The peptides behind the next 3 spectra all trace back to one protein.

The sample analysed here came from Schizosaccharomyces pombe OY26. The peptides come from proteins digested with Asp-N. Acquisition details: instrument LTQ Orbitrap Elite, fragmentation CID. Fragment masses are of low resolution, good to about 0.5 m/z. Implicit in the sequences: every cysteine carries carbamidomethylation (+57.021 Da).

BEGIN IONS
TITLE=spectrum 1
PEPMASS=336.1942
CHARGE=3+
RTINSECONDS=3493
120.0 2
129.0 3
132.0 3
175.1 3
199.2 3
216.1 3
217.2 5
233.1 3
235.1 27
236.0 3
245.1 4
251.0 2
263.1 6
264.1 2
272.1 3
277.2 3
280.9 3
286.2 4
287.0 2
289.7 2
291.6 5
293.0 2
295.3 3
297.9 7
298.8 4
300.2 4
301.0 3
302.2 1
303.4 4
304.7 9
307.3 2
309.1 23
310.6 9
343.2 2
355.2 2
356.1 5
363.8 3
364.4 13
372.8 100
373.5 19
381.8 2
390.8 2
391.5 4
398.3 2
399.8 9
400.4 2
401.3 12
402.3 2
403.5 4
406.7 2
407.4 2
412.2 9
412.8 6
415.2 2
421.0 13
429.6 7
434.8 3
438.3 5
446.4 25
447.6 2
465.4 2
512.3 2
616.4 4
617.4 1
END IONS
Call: DFKSQRLL
Confidence: 99%
Alternatives: none
Annotated peaks:
F immonium	120.0
a2	235.1
b2	263.1
y5^2	309.1
y6^2	372.8
y3	401.3
y3 iso1	402.3
y7^2	446.4
y5	616.4
y5 iso1	617.4

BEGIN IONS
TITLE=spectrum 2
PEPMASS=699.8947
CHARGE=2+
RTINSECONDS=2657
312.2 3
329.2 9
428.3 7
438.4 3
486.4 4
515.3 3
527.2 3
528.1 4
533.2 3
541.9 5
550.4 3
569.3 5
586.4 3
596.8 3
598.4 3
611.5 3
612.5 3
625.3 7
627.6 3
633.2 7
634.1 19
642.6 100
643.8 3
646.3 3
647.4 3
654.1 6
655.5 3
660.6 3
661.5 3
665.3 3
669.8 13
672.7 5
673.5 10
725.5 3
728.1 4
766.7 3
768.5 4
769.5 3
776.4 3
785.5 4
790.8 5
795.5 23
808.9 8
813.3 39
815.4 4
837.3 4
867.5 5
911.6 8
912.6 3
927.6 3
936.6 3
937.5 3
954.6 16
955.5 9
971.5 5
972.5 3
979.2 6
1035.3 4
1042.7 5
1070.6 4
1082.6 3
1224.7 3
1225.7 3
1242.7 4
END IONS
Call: DALKSVNSRVPGR
Confidence: 99%
Alternatives: none
Annotated peaks:
y3-NH3	312.2
y3	329.2
b5	515.3
y12^2	642.6
y7-NH3	768.5
y7	785.5
b8	815.4
y8-NH3	867.5
b9-NH3 or y9-NH3	954.6
b10	1070.6
y10-NH3	1082.6
b12	1224.7
b12 iso1	1225.7

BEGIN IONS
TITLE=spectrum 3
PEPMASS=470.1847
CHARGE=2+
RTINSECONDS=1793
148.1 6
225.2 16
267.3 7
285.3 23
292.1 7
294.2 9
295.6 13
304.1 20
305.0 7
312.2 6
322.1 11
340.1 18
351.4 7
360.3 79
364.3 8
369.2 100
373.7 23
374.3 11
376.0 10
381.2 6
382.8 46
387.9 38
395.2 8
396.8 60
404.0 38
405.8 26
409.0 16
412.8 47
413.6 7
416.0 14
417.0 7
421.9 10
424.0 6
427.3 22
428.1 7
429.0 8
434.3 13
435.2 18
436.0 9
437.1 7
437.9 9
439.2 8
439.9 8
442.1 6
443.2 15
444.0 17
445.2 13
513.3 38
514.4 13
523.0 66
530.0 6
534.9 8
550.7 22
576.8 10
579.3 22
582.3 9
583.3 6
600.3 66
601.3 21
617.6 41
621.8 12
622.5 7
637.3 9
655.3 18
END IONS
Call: DSHSPMHE
Confidence: 99%
Alternatives: none
Annotated peaks:
y1	148.1
y2-H2O	267.3
y2	285.3
a3	312.2
b3-H2O	322.1
b3	340.1
y6^2	369.2
b7^2	396.8
y7^2	412.8
b4	427.3
y4	513.3
y4 iso1	514.4
y5-H2O	582.3
y5	600.3
y5 iso1	601.3
b6-H2O	637.3
b6	655.3

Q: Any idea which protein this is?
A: 3-hydroxy-3-methylglutaryl-coenzyme A reductase (hmg1, Q10283).

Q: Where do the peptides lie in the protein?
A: DSHSPMHE (297-304), DFKSQRLL (461-468), DALKSVNSRVPGR (1041-1053).

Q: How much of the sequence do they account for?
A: The coverage comes to 29 of 1053 residues, or 3%.